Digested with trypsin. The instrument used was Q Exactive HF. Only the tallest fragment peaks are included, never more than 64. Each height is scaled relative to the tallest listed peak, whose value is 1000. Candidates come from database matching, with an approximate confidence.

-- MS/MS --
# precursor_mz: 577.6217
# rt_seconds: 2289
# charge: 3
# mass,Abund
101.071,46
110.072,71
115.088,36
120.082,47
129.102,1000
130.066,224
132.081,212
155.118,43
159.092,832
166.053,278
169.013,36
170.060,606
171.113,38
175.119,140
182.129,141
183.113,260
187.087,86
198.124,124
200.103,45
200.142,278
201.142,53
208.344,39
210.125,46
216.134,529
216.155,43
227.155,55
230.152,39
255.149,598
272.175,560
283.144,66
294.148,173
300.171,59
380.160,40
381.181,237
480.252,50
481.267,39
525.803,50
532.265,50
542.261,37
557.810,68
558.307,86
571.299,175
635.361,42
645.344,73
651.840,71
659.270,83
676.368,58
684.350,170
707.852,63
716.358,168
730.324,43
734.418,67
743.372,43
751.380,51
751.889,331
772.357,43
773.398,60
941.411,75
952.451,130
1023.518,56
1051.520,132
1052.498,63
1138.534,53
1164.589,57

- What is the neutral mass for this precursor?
  By the relation M = (m/z − 1.00728) × 3, M is 1729.843 Da.

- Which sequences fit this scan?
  {"WLDSDARNPPVVSKM[Oxidation]": "almost certain"}

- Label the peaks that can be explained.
  166.053 (y1 +M[Oxidation]), 294.148 (y2 +K), 381.181 (y3 +S), 480.252 (y4 +V), 676.368 (y6 +PV), 557.810 (y10^2), 716.358 (y13^2 +DSD), 300.171 (b2 +WL), 230.152 (y2-CH4SO), 684.350 (y13-CH4SO^2), 941.411 (b8-NH3), 272.175 (a2), 159.092 (imm(W)), 558.307 (y10^2 M+1)

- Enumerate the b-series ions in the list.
  b2.

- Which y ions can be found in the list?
  y1, y2, y3, y4, y6, y10 and y13.